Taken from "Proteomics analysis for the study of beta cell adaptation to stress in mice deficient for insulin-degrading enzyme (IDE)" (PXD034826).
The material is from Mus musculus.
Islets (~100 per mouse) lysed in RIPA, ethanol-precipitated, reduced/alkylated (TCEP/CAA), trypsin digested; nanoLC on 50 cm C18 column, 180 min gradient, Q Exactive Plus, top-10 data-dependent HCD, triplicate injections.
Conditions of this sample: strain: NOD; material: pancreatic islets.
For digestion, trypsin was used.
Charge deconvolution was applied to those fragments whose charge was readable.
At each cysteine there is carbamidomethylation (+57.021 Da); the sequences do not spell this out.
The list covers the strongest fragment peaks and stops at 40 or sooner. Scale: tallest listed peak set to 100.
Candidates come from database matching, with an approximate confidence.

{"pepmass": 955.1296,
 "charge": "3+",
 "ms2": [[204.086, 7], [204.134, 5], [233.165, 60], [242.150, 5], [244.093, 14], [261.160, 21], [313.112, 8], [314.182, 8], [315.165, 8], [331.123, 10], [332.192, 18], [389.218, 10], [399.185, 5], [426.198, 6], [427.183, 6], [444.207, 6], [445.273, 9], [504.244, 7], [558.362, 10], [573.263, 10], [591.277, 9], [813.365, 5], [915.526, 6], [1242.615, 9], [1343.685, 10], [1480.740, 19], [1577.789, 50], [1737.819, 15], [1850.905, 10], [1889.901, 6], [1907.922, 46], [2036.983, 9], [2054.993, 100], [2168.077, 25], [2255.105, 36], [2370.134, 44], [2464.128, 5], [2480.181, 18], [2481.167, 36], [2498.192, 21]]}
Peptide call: unknown